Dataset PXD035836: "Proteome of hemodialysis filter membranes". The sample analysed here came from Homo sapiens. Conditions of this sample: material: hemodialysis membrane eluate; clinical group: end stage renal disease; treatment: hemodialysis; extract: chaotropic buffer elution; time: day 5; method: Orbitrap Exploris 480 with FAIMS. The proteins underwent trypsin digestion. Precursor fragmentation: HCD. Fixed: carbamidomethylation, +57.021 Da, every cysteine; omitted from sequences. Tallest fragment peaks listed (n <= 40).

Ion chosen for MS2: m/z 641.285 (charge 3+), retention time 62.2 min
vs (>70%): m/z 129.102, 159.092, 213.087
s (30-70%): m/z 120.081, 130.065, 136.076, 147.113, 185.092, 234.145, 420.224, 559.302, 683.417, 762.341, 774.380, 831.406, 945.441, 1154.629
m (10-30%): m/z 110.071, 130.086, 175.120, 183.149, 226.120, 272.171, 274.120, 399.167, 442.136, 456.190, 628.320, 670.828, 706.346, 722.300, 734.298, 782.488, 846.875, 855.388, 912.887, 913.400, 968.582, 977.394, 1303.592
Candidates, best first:
1. PDWGYDDKNGPEQWSK - 0.99
Elemental formula: C86H116N22O29 | Theoretical neutral mass: 1920.8279 Da | Matched intensity: 63% | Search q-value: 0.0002 | Protein's organism: Homo sapiens | Observed mass: 1920.833 Da | Peptide ends: one end was not made by the enzyme
Fragment matches:
  129.102 y1-H2O
  130.086 y1-NH3
  136.076 imm Y
  147.113 y1
  159.092 imm W
  185.092 a2
  213.087 b2
  234.145 y2
  274.120 int(WS)
  399.167 b3
  420.224 y3
  456.190 b4
  762.341 y13^2
  774.380 y6
  831.406 y7
  846.875 y14-NH3^2
  855.388 y14^2
  912.887 y15^2
  945.441 y8
  977.394 b8
  1303.592 y11